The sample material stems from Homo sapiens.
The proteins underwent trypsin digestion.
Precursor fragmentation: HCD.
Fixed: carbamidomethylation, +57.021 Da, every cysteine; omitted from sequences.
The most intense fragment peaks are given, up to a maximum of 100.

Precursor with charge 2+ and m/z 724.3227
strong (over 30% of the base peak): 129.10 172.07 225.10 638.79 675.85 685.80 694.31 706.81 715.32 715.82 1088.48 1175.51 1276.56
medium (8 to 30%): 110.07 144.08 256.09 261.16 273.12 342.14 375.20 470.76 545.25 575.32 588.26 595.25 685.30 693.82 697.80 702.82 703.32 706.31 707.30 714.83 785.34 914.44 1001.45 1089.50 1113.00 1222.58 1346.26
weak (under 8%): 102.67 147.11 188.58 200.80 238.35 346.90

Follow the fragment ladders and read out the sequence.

Precursor record: m/z 724.3227 | charge 2+ | neutral mass 1446.631 Da.

y ions read from the C-terminal end; the starting point is water plus a proton (19.018):
y1 147.11: +128.09 = K
y2 261.16: +114.05 = N
y3 375.20: +114.04 = N
y5 575.32: +200.12 = tentatively L/I + S, or T + V, order unknown
y(n) 914.44: +339.12 = a gap, left open
Spacing between the final y ion and MH+: 533.20 = a gap, left open

From the N-terminus, the b series, with one proton (1.007) as its origin:
b(n) 172.07: +171.06 = tentatively G + N, order unknown
b(n) 273.12: +101.05 = T

Joining the ladders at b 273.12 and y 914.44: 261.09 = tentatively C(+57.02) + T, or M(+15.99) + N, order unknown

These steps get as far as [171.06]T[261.09][339.12][200.12]NNK, leaving the gaps open.

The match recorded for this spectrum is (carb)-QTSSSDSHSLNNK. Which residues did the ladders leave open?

Gap 171.06 -> (carb)-Q (171.064)
Gap 261.09 -> SSS (261.096)
Gap 339.12 -> DSH (339.118)
Gap 200.12 -> SL (200.116)
Calculated mass 1446.634 Da; observed 1446.631 Da.

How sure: high, 99%
Ion assignments: 147.11: y1, 261.16: y2, 375.20: y3, 575.32: y5, 914.44: y8, 1001.45: y9, 1088.48: y10, 1175.51: y11, 588.26: y11 2+, 1276.56: y12, 638.79: y12 2+, 172.07: b1, 273.12: b2, 129.10: y1-H2O, 256.09: b2-NH3, 342.14: b3-H2O, 144.08: a1, 715.32: parent-H2O 2+, 715.82: parent-NH3 2+, 225.10: internal SH, 110.07: Imm-H